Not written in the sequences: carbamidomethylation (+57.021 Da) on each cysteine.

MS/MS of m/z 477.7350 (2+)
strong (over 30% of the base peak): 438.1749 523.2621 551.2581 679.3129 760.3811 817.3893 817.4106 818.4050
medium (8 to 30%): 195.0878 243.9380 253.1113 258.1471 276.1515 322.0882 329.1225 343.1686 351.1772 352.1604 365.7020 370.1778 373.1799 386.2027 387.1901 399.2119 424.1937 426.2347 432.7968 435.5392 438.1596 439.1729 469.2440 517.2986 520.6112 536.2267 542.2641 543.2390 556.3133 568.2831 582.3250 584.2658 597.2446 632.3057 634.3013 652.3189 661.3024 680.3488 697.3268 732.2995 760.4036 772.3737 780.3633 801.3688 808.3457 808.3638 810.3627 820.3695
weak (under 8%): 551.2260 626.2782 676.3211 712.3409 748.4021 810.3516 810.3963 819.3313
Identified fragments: 276.1515 is y2; 517.2986 is y4; 760.3811 is y7; 817.4106 is y8; 195.0878 is b2; 438.1749 is b5; 551.2581 is b6; 679.3129 is b7; 808.3638 is b8; 258.1471 is y2-18; 386.2027 is y3-18; 387.1901 is y3-17; 661.3024 is b7-18; 523.2621 is a6; 780.3633 is a8
Peptide call: HGGADIQEK, 0.99
Modifications: none
Formula: C39H63N13O15
Theoretical neutral mass: 953.4567 Da
Precursor error: -1.3 ppm
Matched intensity: 42%
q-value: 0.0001
Protein: DUF354 domain-containing protein (NEF87_003614, A0ABY6HXQ1)
Residues: 62-70
Species: Candidatus Lokiarchaeum
Residues the ladder does not order: G3-D5

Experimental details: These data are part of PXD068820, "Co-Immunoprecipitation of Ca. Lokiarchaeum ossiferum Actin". The sample originates from Candidatus Lokiarchaeum ossiferum. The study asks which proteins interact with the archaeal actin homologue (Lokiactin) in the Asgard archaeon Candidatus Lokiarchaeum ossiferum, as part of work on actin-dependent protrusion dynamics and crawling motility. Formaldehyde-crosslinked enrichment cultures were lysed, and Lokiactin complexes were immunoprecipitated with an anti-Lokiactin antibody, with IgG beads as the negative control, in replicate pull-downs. Sample details: material: formaldehyde-crosslinked cell lysate; treatment: anti-Lokiactin antibody pull-down; extract: immunoprecipitation, on-bead digest. Proteins were digested with trypsin. The spectra were recorded on timsTOF HT.